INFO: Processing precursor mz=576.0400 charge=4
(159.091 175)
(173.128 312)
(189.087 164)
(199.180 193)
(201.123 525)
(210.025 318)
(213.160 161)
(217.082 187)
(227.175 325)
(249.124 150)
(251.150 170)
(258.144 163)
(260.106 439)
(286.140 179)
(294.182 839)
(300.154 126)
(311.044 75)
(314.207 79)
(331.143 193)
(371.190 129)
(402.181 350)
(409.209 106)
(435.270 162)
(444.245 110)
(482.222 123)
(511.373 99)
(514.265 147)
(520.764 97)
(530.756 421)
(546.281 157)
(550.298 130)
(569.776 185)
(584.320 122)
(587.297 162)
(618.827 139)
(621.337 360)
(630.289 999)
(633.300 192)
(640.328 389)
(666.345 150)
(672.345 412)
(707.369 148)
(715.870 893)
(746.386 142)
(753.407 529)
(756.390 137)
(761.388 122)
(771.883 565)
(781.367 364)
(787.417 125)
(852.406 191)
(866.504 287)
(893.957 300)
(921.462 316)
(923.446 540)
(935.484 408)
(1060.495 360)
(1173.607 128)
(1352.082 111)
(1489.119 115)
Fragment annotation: b6 = 630.29, y13++ = 715.87, y2 = 294.18, y8 = 923.45, b2 = 260.11, y9++ = 530.76, y12++ = 672.35, y6 = 781.37, y9 = 1060.50, b4 = 402.18, IL internal = 227.18, y16++ = 893.96, b3 = 331.14, IL-CO internal = 199.18, y7 = 852.41, LH internal = 251.15, EK internal = 258.14, y10++ = 587.30, ILHA internal = 435.27, y5 = 666.35, AALD internal = 371.19, y10 = 1173.61, ALD internal = 300.15, y3 = 409.21
Proposed peptide: MQAALDLQSGILHAADEKDFK
Est. probability: 90%
Formula: C100H161N27O33S
Calculated monoisotopic mass: 2300.1471 Da
Matched intensity: 52%
Source protein: Probable 26S proteasome regulatory subunit rpn-6.1 (rpn-6.1, Q20938)

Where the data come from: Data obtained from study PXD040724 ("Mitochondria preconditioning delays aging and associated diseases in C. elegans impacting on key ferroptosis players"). In terms of species, the sample is from Caenorhabditis elegans. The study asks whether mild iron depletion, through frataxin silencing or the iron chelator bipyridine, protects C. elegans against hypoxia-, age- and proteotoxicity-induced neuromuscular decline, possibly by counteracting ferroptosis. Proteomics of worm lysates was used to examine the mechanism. Sample details: material: whole worms; extract: tryptic digest of worm lysate. Peptides were generated by digestion with trypsin. Instrument: Q Exactive.